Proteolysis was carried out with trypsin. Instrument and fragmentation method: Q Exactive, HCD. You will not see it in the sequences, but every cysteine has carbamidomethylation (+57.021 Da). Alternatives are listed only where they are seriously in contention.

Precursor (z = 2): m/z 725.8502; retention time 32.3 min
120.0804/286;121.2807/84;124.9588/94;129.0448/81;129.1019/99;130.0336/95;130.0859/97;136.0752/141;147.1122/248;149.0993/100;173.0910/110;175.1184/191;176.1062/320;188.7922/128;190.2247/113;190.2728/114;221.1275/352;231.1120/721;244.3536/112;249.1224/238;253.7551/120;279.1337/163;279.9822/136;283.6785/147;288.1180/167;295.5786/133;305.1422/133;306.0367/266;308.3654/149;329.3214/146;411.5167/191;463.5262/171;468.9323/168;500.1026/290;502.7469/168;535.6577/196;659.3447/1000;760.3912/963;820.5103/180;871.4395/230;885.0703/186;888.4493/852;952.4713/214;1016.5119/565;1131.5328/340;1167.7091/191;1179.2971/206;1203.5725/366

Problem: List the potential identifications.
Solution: FTADQQTGAENLR (very high, 99%)

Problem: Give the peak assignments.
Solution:
* 120.08 = immonium F
* 173.09 = TA internal
* 175.12 = y1
* 221.13 = a2
* 231.11 = b2-18
* 249.12 = b2
* 288.12 = TAD internal
* 659.34 = y6
* 760.39 = y7
* 888.45 = y8
* 1016.51 = y9
* 1131.53 = y10

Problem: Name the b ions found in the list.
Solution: b2.